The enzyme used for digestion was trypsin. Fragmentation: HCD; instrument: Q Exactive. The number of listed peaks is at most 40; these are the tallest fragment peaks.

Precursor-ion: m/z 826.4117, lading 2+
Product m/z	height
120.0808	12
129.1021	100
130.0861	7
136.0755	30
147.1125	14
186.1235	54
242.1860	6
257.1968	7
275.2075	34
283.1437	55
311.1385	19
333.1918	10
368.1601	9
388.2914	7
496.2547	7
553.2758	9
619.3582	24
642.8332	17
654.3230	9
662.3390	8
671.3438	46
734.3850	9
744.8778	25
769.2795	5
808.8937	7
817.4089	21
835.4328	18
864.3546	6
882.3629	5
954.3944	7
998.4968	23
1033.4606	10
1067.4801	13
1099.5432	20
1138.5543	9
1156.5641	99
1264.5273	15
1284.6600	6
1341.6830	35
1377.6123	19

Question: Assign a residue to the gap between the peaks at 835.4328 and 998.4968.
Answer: A gap of 163.0640 fits tyrosine (Y), residue mass 163.0633.

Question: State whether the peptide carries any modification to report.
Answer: Yes. What should be reported: carbamidomethylation on C10.

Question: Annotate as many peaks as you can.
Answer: y1 at 147.1125, y2 at 275.2075, y3 at 388.2914, y5 at 619.3582, y6 at 734.3850, y7 at 835.4328, y8 at 998.4968, y9 at 1099.5432, y10 at 1156.5641, y11 at 1284.6600, y11(2+) at 642.8332, y12 at 1341.6830, y12(2+) at 671.3438, y13(2+) at 744.8778, b2 at 311.1385, b3 at 368.1601, b4 at 496.2547, b5 at 553.2758, b6 at 654.3230, b9 at 1033.4606, b11 at 1264.5273, b12 at 1377.6123, y1-H2O at 129.1021, y1-NH3 at 130.0861, y2-H2O at 257.1968, y10-H2O at 1138.5543, y12-H2O(2+) at 662.3390, a2 at 283.1437, precursor-H2O(2+) at 817.4089, internal-GK at 186.1235, internal-IK at 242.1860, internal-FGK at 333.1918, immonium F at 120.0808, immonium Y at 136.0755

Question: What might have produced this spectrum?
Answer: YFGKGTYTDC(+57.02)AIKK
Reliability: very strong

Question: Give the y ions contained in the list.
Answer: y1, y2, y3, y5, y6, y7, y8, y9, y10, y11, y12 and y13.

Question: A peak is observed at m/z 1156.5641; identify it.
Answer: The identity of the m/z 1156.5641 peak is y10: the last 10 residues (GTYTDCAIKK), charge 1+.